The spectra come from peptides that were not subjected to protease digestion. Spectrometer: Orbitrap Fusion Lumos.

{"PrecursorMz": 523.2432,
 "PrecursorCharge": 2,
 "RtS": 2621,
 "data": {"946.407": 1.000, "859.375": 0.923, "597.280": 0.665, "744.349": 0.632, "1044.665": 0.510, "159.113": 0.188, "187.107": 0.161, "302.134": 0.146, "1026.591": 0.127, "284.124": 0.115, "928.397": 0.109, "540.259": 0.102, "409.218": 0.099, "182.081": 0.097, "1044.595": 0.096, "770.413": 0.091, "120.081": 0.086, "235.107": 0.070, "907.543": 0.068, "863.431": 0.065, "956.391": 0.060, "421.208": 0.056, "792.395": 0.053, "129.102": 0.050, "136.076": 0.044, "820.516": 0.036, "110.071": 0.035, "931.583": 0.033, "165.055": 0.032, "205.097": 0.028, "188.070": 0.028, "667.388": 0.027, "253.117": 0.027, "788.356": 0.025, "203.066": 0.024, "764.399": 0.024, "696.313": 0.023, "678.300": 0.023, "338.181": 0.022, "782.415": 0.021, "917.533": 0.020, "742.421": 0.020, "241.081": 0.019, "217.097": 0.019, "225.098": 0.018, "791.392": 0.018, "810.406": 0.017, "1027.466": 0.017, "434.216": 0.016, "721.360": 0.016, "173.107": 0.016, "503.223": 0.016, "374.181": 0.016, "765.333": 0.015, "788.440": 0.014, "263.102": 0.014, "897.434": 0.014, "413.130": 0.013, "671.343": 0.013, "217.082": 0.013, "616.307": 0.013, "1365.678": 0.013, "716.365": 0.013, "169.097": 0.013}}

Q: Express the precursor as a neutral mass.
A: 1044.472 Da, found by subtracting 1.00728 from the m/z and multiplying the difference by 2.

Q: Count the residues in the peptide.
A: It contains 9 residues.

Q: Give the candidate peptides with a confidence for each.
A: VSDFGMARY - confident

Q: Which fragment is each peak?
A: y1 +Y (182.081) | y2 +R (338.181) | y3 +A (409.218) | y4 +M (540.259) | y5 +G (597.280) | y6 +F (744.349) | y7 +D (859.375) | y8 +S (946.407) | b2 +VS (187.107) | b3 +D (302.134) | y8-H2O (928.397) | b2-H2O (169.097) | b3-H2O (284.124) | a2 (159.113) | int. SD (203.066) | int. FG (205.097) | int. DF-CO (235.107) | int. DF (263.102) | F immonium (120.081) | Y immonium (136.076)